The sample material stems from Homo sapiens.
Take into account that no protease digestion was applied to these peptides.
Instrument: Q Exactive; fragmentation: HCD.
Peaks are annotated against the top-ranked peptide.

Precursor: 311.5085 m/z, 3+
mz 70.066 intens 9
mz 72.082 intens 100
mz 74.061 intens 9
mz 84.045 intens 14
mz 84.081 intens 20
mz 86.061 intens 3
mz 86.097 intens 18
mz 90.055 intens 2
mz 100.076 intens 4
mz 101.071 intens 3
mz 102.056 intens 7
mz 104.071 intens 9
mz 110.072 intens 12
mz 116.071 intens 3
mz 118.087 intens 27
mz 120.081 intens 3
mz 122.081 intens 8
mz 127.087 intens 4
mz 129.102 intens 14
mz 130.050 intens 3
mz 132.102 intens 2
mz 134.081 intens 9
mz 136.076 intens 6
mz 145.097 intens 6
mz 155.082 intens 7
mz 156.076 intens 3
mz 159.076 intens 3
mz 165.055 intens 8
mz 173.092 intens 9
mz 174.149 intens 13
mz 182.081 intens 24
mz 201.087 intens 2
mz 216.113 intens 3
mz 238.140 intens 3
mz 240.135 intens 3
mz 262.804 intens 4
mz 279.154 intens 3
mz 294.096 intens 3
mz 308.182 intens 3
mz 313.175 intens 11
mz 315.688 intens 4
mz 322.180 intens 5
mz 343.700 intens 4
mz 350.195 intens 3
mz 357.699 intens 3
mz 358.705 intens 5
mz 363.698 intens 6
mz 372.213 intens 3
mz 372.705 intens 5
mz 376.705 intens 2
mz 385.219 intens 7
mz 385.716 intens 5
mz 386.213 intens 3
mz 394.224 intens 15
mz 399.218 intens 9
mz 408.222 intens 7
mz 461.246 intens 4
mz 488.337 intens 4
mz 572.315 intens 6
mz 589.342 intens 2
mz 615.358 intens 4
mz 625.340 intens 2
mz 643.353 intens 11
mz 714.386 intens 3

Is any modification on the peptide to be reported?
No, there is none to report.

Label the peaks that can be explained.
118.087 -> y1+ | 201.087 -> b2+ | 572.315 -> b5+ | 643.353 -> b6+ | 322.180 -> b6++ | 372.705 -> b7++ | 408.222 -> b8++ | 100.076 -> y1-H2O+ | 625.340 -> b6-H2O+ | 313.175 -> b6-H2O++ | 363.698 -> b7-H2O++ | 399.218 -> b8-H2O++ | 173.092 -> a2+ | 615.358 -> a6+ | 72.082 -> immonium V | 74.061 -> immonium T | 84.045 -> immonium E-H2O | 84.081 -> immonium K-NH3 | 102.056 -> immonium E

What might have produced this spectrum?
  AERSKATAV (confidence 0.90)